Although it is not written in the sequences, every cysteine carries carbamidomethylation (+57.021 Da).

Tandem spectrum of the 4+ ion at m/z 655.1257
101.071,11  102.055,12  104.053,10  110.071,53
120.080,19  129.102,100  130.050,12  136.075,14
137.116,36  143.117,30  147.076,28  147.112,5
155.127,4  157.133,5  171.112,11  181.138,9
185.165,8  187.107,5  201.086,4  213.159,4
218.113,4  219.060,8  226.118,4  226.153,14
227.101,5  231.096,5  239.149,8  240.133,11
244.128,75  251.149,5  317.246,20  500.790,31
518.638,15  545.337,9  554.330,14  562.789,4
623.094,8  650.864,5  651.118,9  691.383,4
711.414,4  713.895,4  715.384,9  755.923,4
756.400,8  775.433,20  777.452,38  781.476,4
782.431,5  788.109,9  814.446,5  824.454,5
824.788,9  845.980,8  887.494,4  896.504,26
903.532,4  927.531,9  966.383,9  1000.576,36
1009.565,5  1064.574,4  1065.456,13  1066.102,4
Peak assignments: {"y1": 147.112, "y4": 545.337, "y6": 775.433, "y7": 903.532, "y8": 1000.576, "y8^2": 500.790, "y14^2": 777.452, "y14^3": 518.638, "y15^2": 845.980, "y18^2": 1009.565, "y19^2": 1066.102, "b6": 715.384, "b7": 814.446, "b8": 927.531, "b9": 1064.574, "b22^3": 824.454, "y1-18": 129.102, "b2-18": 239.149, "b2-17": 240.133, "b2-18^2": 120.080, "parent-17^4": 650.864, "int PGKATV": 554.330, "immonium Q": 101.071, "immonium E": 102.055, "immonium M": 104.053, "immonium H": 110.071, "parent-17^4 iso1": 651.118, "b22^3 iso1": 824.788}
Suggested sequence: KQMVIDVLHPGKATVPKTEIREK
Estimated probability: 0.99
Mods: none | Formula: C116H201N33O33S | Precursor error: -1.8 ppm | Protein: Small ribosomal subunit protein eS24 (RPS24, P62847) | Protein's organism: Homo sapiens | Observed mass: 2616.474 Da | Stretches of unproven order: K1-V4, P10-V15, T18-E19, I20-E22

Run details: The sample was sourced from Homo sapiens. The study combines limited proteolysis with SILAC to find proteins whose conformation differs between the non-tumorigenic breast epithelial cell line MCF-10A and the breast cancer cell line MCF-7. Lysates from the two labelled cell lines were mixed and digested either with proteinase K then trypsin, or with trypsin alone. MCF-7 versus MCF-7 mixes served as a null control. Sample details: material: cell lysate; method: SILAC, Q Exactive; silac pair: MCF-10A vs MCF-7. Cleavage enzyme: trypsin. Peptides were fragmented with HCD.